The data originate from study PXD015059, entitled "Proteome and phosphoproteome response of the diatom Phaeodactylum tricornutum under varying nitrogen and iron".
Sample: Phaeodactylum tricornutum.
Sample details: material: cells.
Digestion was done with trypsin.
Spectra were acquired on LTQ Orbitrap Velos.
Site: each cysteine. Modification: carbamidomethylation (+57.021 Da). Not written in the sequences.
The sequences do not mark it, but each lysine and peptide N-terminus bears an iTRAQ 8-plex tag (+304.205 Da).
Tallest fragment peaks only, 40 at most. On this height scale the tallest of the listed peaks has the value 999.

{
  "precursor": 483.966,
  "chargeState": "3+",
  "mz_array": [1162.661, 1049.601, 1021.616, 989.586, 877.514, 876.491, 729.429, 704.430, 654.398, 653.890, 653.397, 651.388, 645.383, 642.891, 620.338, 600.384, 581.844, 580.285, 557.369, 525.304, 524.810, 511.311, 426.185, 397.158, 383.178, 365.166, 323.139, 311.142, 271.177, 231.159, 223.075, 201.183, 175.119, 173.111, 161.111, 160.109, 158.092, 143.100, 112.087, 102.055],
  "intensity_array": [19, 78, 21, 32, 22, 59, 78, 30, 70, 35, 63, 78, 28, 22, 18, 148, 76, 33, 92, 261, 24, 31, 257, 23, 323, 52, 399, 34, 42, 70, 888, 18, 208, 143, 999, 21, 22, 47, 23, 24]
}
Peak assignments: 175.119 (y1 +R), 600.384 (y6), 729.429 (y7 +E), 876.491 (y8 +F), 989.586 (y9 +I), 231.159 (b1^2 +R), 1049.601 (b7), 525.304 (b7^2), 581.844 (b8^2 +L), 158.092 (y1-NH3), 271.177 (y2-NH3), 557.369 (b2-NH3), 704.430 (b3-NH3), 102.055 (immonium E), 112.087 (immonium R-NH3)
Peptide: RIFEGAALLR (99%)
Modifications: only the fixed ones; Calculated mass: 1448.8770 Da; Share of listed intensity explained: 25%; Backbone bonds with an ion: 7 of 9; Species: Phaeodactylum tricornutum; Precursor neutral mass: 1448.876 Da; Order taken from the database: G5-A7